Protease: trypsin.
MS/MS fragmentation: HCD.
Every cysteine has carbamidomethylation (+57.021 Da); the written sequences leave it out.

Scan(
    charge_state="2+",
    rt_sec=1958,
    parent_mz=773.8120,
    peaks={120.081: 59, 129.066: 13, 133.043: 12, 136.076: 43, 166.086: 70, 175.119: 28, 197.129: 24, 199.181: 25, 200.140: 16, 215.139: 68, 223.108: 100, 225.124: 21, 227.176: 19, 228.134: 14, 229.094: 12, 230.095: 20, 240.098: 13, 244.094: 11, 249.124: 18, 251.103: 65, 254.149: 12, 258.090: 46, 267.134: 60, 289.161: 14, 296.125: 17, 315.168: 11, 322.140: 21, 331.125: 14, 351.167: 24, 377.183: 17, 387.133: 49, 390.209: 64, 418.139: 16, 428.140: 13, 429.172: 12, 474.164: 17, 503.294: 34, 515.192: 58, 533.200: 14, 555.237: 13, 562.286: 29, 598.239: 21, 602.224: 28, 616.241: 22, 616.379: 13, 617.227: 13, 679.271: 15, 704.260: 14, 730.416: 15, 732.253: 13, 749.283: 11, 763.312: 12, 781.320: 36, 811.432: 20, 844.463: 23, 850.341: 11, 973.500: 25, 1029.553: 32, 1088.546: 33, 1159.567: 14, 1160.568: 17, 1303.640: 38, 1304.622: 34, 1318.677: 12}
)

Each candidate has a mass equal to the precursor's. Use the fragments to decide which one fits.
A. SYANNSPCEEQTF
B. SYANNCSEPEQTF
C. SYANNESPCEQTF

It's C: SYANNESPCEQTF. Matched b and y ions per candidate: 4 for A, 4 for B and 6 for C.

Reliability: 99%
Peaks accounted for: 120.08: imm. F | 133.04: imm. C(cam) | 136.08: imm. Y | 166.09: y1+ | 223.11: a2+ | 249.12: y2-H2O+ | 251.10: b2+ | 267.13: y2+ | 322.14: b3+ | 331.13: internal NES | 377.18: y3-H2O+ | 387.13: internal PCE | 418.14: internal CEQ | 429.17: internal ANNE | 474.16: internal ESPC | 515.19: internal PCEQ | 533.20: b5-NH3+ | 616.24: internal PCEQT | 679.27: b6+ | 763.31: y6-H2O+ | 781.32: y6+ | 850.34: y7-H2O+